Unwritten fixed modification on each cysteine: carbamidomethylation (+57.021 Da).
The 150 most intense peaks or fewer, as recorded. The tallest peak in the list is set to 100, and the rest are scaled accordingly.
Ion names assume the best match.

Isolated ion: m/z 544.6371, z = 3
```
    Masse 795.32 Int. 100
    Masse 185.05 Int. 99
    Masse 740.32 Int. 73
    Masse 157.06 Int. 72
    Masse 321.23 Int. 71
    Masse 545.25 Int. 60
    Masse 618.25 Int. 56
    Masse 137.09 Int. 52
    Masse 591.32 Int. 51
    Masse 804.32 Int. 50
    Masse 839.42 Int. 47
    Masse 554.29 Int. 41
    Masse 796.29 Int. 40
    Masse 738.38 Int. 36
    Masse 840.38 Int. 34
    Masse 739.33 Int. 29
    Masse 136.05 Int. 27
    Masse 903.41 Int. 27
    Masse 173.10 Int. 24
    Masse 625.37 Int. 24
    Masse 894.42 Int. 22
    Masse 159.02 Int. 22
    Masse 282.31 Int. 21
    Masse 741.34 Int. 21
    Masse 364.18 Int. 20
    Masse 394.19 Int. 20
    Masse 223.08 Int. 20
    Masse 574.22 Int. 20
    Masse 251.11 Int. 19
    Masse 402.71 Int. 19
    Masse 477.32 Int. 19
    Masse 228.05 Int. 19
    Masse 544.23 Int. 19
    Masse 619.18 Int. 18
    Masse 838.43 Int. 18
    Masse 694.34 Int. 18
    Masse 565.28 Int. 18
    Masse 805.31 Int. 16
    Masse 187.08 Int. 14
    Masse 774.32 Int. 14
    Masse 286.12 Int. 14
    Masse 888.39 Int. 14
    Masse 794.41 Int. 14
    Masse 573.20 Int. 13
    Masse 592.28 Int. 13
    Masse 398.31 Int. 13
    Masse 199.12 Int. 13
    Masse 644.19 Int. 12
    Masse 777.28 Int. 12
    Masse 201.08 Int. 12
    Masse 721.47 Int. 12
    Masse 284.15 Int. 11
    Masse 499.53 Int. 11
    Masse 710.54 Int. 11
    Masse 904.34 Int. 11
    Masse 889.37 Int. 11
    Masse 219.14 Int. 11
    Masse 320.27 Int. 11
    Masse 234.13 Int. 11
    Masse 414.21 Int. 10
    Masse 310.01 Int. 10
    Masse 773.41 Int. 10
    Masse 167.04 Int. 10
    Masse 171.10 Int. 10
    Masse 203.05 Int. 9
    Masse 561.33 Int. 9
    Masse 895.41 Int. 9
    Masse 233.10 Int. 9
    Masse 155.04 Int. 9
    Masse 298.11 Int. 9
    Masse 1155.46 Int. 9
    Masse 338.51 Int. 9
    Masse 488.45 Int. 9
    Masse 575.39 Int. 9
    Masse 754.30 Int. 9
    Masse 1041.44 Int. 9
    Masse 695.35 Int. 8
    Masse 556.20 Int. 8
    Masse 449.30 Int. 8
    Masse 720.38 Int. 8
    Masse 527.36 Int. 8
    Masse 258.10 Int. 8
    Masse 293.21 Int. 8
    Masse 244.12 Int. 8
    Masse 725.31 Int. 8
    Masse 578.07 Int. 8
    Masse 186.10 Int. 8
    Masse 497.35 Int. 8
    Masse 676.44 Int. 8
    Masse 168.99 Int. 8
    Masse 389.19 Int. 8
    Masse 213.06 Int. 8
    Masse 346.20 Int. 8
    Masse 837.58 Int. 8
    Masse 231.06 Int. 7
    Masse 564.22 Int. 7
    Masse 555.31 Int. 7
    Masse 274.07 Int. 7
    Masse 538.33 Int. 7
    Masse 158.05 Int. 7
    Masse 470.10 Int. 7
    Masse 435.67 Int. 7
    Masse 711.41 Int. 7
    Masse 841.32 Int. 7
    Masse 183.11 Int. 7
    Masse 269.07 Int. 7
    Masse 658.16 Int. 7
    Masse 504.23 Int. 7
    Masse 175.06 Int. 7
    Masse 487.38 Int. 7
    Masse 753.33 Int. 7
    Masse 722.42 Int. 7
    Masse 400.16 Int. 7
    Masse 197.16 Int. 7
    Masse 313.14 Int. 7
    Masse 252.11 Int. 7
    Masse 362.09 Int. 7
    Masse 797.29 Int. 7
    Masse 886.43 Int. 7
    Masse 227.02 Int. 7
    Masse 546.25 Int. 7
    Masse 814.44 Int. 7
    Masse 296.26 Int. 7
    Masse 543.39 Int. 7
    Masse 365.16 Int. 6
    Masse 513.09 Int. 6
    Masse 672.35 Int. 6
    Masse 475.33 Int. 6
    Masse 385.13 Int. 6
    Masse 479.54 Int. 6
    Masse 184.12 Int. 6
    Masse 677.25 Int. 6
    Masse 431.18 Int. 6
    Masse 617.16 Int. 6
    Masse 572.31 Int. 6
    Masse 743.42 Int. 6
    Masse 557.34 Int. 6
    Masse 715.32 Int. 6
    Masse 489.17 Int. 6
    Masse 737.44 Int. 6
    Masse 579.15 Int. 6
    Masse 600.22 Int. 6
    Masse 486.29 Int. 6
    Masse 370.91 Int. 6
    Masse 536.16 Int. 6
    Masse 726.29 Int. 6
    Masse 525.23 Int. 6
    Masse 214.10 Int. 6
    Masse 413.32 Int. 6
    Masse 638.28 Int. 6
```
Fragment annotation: 167.04 y1-H2O, 185.05 y1, 293.21 b3, 321.23 y2, 346.20 b4-H2O, 364.18 b4, 365.16 b4 M+1, 398.31 y6++, 449.30 a5, 477.32 b5, 565.28 y4, 591.32 b6, 592.28 b6 M+1, 694.34 y5, 695.35 y5 M+1, 720.38 b7-H2O or y12++, 738.38 b7, 795.32 y6, 796.29 y6 M+1, 837.58 b8, 894.42 y7, 895.41 y7 M+1, 1041.44 y8, 1155.46 y9
Peptide candidates:
#1 K[+8.0142]GVAINFVTEEDK[+8.0142]R[+10.0083] (99%)
Modifications: a heavy SILAC label on K1, a heavy SILAC label on K13 and a heavy SILAC label on R14 | Elemental formula: C52[13C]18H116N12[15N]8O23 | Intensity explained: 27% | Cleavages seen: 10 of 13 | Protein: Eukaryotic initiation factor 4A-II (EIF4A2, Q14240) | Residues: 370-383 | Protein's organism: Homo sapiens

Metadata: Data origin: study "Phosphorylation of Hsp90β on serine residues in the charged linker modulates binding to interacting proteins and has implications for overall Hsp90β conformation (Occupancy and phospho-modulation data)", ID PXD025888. Organism: Homo sapiens. MS used: Orbitrap Fusion. Fragment tolerance: 0.5 m/z.